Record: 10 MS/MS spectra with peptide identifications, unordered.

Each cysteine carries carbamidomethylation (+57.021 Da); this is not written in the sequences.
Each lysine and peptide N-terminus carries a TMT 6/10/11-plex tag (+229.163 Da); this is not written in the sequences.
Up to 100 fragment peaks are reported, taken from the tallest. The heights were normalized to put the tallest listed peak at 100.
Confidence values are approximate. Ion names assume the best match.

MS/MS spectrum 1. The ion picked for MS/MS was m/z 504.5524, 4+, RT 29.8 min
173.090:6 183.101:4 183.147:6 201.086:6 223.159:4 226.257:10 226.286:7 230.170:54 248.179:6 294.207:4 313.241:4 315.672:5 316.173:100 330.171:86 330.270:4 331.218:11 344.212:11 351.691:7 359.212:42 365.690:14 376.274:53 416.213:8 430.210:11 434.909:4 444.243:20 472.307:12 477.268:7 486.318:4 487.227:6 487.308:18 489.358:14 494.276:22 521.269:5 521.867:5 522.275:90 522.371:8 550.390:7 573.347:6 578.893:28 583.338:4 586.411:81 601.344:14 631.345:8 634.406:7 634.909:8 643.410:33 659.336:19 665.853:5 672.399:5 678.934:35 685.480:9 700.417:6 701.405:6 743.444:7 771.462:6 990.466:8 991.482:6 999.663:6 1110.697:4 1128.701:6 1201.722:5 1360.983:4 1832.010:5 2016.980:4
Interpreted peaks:
y1 +K	376.274
y2 +I	489.358
y3 +P	586.411
y4 +V	685.480
y5²⁺ +K	521.867
y7²⁺ +GG	578.893
y8²⁺ +E	643.410
y9²⁺ +A	678.934
b1 +E	359.212
b2 +Y	522.275
b3 +H	659.336
b3²⁺	330.171
b4²⁺ +A	365.690
b5²⁺ +E	430.210
b7²⁺ +GG	487.227
b8³⁺ +K	444.243
b9³⁺ +V	477.268
y8-H2O²⁺	634.406
a1	331.218
a2	494.276
a3	631.345
parent³⁺	672.399
int AE-CO	173.090
int AE	201.086
int GGK	472.307
intact tag	230.170
y8-H2O²⁺ isotope	634.909
Plausible peptides:
1. EYHAEGGKVPIK (0.99)
Mods: only the fixed ones; Monoisotopic mass: 2014.1820 Da; Share of listed intensity explained: 68%

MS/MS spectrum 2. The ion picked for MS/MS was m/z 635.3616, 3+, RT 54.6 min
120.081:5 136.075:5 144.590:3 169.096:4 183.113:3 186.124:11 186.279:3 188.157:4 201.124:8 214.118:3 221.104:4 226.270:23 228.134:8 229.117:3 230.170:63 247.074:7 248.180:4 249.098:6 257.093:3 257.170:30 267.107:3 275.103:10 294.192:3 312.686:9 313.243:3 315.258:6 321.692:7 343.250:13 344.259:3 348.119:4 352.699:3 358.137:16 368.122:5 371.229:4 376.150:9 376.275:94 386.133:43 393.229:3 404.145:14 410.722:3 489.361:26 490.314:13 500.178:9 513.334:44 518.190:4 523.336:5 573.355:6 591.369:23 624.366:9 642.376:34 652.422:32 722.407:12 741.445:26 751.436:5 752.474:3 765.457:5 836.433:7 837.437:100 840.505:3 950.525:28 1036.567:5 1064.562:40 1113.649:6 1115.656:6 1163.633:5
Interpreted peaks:
y1 +K	376.275
y2 +H	513.334
y2²⁺	257.170
y3 +E	642.376
y3²⁺	321.692
y4 +V	741.445
y4²⁺	371.229
y5 +V	840.505
b1 +L	343.250
b3 +FT	591.369
b4 +M	722.407
b5 +D	837.437
b6 +L	950.525
b7 +N	1064.562
b8 +V	1163.633
y3-H2O	624.366
y3-H2O²⁺	312.686
b3-H2O	573.355
a1	315.258
a7	1036.567
int NV-CO	186.124
int DL-CO	201.124
int NV	214.118
int LN	228.134
int DL	229.117
int MD	247.074
int EH-H2O	249.098
int EH	267.107
int TMD	348.119
imm F	120.081
intact tag	230.170
Plausible peptides:
1. LFTMDLNVVEHK (0.99)
Mods: only the fixed ones; Monoisotopic mass: 1903.0643 Da; Share of listed intensity explained: 68%

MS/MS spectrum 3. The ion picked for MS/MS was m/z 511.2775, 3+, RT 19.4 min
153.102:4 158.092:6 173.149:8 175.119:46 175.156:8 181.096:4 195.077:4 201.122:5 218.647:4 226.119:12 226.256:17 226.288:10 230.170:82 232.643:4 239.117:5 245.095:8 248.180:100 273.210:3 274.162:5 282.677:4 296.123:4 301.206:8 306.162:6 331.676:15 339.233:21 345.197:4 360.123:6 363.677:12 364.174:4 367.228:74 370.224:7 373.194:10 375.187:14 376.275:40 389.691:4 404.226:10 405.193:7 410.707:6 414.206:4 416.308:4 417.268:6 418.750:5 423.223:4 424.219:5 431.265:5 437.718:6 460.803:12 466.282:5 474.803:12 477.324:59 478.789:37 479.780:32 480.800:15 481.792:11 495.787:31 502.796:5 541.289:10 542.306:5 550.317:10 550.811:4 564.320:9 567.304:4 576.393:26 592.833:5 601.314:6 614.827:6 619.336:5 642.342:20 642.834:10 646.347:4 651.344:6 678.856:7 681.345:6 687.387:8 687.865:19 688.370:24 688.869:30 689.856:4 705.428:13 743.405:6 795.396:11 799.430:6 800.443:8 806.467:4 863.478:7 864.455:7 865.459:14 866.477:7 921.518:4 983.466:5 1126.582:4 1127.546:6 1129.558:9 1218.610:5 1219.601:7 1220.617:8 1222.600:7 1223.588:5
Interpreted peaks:
y1 +K	376.275
y2 +T	477.324
y3 +V	576.393
y4 +E	705.428
y5 +T	806.467
y6 +D	921.518
b1 +H	367.228
b2²⁺ +P	232.643
b3²⁺ +M(ox)	306.162
b4²⁺ +D	363.677
b5²⁺ +T	414.206
b5-H2O²⁺	405.193
a1	339.233
int PM(ox)D	360.123
intact tag	230.170
Plausible peptides:
1. HPM(ox)DTEVTK (0.99)
Mods: oxidation on M3; Monoisotopic mass: 1530.8118 Da; Share of listed intensity explained: 30%

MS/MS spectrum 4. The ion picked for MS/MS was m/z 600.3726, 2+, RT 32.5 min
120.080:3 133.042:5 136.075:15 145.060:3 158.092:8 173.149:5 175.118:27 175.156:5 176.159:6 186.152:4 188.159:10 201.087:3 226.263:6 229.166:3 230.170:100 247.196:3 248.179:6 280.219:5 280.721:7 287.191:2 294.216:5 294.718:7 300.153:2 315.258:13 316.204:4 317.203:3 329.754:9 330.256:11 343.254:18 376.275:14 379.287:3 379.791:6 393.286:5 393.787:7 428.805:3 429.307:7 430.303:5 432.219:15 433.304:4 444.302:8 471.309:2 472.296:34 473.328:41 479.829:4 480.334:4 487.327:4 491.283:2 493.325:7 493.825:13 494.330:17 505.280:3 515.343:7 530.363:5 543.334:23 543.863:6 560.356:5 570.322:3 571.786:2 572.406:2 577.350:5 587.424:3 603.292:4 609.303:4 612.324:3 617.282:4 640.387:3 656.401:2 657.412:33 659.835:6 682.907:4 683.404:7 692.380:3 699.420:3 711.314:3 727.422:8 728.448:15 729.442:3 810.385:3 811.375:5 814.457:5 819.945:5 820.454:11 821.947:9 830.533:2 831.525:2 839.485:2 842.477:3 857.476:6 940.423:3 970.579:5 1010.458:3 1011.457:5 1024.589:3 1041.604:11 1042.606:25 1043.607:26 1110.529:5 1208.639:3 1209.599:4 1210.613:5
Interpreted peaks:
y1 +K	376.275
y2 +P	473.328
y3 +S	560.356
y4 +P	657.412
y5 +A	728.448
b1 +L	343.254
b2 +E	472.296
b3 +A	543.334
b4 +P	640.387
b5 +S	727.422
y6-H2O	839.485
a1	315.258
a2	444.302
a3	515.343
a5	699.420
intact tag	230.170
Plausible peptides:
1. LEAPSPK (0.99)
Mods: only the fixed ones; Monoisotopic mass: 1198.7327 Da; Share of listed intensity explained: 40%

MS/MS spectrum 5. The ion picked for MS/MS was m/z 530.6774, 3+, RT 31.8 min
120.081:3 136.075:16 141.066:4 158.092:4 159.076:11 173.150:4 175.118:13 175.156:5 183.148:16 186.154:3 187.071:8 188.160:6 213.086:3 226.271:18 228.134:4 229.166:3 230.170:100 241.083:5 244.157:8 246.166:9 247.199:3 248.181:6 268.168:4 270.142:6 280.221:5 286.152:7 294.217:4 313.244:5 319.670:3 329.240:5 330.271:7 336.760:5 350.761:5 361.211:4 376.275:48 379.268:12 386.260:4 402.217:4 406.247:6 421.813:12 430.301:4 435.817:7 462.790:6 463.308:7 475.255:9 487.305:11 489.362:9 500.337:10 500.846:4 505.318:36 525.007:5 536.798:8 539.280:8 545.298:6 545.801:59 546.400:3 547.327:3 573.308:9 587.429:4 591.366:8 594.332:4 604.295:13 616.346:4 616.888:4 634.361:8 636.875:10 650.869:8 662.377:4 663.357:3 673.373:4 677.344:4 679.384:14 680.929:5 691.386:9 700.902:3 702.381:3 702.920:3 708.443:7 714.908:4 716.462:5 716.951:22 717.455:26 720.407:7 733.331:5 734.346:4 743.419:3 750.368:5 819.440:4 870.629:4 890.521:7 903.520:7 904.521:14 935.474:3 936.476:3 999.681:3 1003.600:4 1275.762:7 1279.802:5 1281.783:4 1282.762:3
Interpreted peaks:
y1 +K	376.275
y2 +S	463.308
y3 +Q	591.366
y4 +E	720.407
y6 +GL	890.521
y7 +L	1003.600
b1 +K	587.429
b1²⁺	294.217
b2²⁺ +L	350.761
b3²⁺ +G	379.268
b4 +L	870.629
b4²⁺	435.817
b5²⁺ +E	500.337
parent-NH3³⁺	525.007
intact tag	230.170
Plausible peptides:
1. KLGLEQSK (0.99)
Mods: only the fixed ones; Monoisotopic mass: 1589.0121 Da; Share of listed intensity explained: 27%

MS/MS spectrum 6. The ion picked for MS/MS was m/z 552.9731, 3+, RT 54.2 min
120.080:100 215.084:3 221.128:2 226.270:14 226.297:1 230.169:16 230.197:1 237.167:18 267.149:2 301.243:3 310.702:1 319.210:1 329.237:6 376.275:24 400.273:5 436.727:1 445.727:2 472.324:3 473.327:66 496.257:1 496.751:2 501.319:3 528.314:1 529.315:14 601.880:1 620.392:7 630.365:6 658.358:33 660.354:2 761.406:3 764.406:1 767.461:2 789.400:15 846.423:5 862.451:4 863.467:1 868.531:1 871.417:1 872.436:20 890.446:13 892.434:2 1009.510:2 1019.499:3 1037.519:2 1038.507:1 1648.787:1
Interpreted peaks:
y1 +K	376.275
y2 +P	473.327
y2²⁺	237.167
y3 +F	620.392
y3²⁺	310.702
y4 +F	767.461
b1 +V	329.237
b2 +A	400.273
b3 +E	529.315
b4 +E	658.358
b5 +M	789.400
b6 +T	890.446
b7 +F	1037.519
b6-H2O	872.436
b7-H2O	1019.499
a1	301.243
a3	501.319
a4	630.365
a5	761.406
a6	862.451
imm F	120.080
intact tag	230.169
Plausible peptides:
1. VAEEMTFFPK (0.99)
Mods: only the fixed ones; Monoisotopic mass: 1655.8999 Da; Share of listed intensity explained: 87%

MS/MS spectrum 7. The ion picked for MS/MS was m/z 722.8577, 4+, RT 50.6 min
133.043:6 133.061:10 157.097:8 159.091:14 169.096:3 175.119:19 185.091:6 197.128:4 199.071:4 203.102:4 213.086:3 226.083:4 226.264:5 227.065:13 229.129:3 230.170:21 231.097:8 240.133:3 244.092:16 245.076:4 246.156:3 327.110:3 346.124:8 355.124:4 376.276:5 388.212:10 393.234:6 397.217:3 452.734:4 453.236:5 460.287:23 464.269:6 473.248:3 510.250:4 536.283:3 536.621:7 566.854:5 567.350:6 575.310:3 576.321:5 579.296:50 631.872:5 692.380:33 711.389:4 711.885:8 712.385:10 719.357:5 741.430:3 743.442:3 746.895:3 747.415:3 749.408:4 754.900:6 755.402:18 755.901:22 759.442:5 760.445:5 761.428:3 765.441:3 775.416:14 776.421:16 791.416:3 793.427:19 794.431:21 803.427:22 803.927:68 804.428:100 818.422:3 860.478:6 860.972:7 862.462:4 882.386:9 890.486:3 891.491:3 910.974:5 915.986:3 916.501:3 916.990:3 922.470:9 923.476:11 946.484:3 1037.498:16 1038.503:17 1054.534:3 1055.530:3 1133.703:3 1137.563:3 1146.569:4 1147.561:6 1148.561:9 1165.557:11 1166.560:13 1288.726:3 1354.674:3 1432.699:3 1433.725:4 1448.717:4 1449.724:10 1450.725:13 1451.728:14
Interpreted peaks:
y1 +K	376.276
y5²⁺	576.321
y9²⁺	791.416
y11²⁺ +AA	862.462
y11³⁺	575.310
y12²⁺ +P	910.974
b5	882.386
y8-H2O	1450.725
y8-NH3	1451.728
y10-NH3²⁺	818.422
a2	464.269
imm C(cam)	133.043
imm W	159.091
intact tag	230.170
Plausible peptides:
1. DFCTEWPAALDSDEKCEK (0.90)
Mods: only the fixed ones; Monoisotopic mass: 2887.3977 Da; Share of listed intensity explained: 12%

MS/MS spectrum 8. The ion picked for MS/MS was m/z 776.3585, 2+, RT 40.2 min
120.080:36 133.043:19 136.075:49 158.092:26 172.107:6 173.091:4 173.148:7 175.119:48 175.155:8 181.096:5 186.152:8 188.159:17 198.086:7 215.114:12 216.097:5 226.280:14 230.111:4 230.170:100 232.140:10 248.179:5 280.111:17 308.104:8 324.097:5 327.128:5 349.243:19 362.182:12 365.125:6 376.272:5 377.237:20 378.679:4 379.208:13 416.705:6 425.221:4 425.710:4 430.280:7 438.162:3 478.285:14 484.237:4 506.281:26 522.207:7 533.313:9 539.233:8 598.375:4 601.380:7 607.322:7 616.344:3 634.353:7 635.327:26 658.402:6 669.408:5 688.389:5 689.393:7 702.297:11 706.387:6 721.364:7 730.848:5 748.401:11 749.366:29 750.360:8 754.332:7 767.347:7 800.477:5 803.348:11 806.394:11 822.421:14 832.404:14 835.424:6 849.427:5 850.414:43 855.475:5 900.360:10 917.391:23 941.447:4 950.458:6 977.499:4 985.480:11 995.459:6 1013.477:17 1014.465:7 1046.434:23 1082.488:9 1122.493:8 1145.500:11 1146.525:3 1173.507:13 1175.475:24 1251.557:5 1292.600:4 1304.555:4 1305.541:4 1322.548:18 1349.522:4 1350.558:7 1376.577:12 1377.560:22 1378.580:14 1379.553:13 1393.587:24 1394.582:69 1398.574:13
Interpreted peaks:
y1 +R	175.119
y2 +G	232.140
y3 +F	379.208
y4 +C	539.233
y5 +Y	702.297
y6 +T	803.348
y7 +N	917.391
y8 +E	1046.434
y9 +E	1175.475
b1 +F	377.237
b2 +E	506.281
b3 +E	635.327
b4 +N	749.366
b5 +T	850.414
b6 +Y	1013.477
b7 +C	1173.507
y1-NH3	158.092
y2-NH3	215.114
y3-NH3	362.182
y4-NH3	522.207
y7-NH3	900.360
b5-H2O	832.404
b6-H2O	995.459
a1	349.243
a2	478.285
a3	607.322
a5	822.421
a6	985.480
parent-H2O²⁺	767.347
int NT-H2O	198.086
int NT	216.097
int CF-CO	280.111
int CF	308.104
int CFG	365.125
imm F	120.080
imm C(cam)	133.043
imm Y	136.075
intact tag	230.170
Plausible peptides:
1. FEENTYCFGR (0.99)
Mods: only the fixed ones; Monoisotopic mass: 1550.7027 Da; Share of listed intensity explained: 59%

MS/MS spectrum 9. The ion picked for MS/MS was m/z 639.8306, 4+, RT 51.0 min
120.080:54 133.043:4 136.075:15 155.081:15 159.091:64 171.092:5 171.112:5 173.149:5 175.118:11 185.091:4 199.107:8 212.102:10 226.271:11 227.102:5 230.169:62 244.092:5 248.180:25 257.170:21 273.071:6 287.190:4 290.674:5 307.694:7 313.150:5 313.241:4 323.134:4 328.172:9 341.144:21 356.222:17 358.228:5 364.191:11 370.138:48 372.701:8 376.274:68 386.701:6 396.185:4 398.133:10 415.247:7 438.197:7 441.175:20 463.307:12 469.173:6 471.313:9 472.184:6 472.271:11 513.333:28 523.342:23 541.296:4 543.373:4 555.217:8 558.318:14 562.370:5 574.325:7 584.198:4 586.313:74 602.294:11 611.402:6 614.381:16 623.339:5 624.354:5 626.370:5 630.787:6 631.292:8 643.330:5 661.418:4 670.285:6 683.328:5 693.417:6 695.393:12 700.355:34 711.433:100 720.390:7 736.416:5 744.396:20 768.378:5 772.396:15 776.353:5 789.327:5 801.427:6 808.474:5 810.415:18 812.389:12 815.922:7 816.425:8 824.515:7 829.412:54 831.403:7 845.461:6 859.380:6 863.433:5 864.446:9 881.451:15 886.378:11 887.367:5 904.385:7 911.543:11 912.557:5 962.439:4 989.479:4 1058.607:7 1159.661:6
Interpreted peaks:
y1 +K	376.274
y2 +H	513.333
y2²⁺	257.170
y3 +T	614.381
y3²⁺	307.694
y4 +P	711.433
y4²⁺	356.222
y5 +I	824.515
y6 +S	911.543
y7 +F	1058.607
y8 +T	1159.661
y13²⁺	815.922
y14²⁺ +P	864.446
b1 +G	287.190
b2 +Q	415.247
b3 +G	472.271
b4 +N	586.313
b5 +W	772.396
b6 +G	829.412
y4-H2O	693.417
b6-NH3	812.389
a4	558.318
a5	744.396
int GP	155.081
int PT-CO	171.112
int PT	199.107
int PGG	212.102
int GGE	244.092
int PGGE	341.144
int PPGGE	438.197
int PGGEM	472.184
imm F	120.080
imm W	159.091
intact tag	230.169
y13²⁺ isotope	816.425
Plausible peptides:
1. GQGNWGPPGGEMTFSIPTHK (0.99)
Mods: only the fixed ones; Monoisotopic mass: 2555.2997 Da; Share of listed intensity explained: 59%

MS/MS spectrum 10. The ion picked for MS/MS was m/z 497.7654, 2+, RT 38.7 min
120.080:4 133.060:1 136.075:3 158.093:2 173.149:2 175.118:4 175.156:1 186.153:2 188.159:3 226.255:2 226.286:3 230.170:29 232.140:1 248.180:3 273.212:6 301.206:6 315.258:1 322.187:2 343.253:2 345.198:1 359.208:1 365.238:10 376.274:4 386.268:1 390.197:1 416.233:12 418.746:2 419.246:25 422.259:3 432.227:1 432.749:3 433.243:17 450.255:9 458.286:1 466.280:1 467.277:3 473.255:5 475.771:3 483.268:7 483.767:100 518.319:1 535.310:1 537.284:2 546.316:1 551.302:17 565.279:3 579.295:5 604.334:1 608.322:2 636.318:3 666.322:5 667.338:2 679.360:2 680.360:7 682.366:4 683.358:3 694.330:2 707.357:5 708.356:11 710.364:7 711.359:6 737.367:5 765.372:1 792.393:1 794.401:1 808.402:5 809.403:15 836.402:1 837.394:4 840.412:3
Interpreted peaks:
y1 +R	175.118
y5	579.295
y6 +G	636.318
b1 +E	359.208
b2 +G	416.233
b3 +G	473.255
y1-NH3	158.093
intact tag	230.170
Plausible peptides:
1. EGGISM(ox)R (0.90)
Mods: oxidation on M6; Monoisotopic mass: 993.5116 Da; Share of listed intensity explained: 14%

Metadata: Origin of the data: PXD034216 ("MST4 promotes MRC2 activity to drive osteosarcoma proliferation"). Organism(s): Homo sapiens. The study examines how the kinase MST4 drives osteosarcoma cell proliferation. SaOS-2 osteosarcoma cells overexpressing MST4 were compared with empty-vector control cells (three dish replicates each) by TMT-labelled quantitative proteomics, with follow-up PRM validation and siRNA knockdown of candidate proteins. Conditions of this sample: strain: SaOS-2; material: osteosarcoma cells; tmt mix: MST4 overexpression and empty vector control, three replicates each. Proteolysis was carried out with trypsin. The peptide ions were fragmented by HCD; the mass spectrometer was Orbitrap Fusion.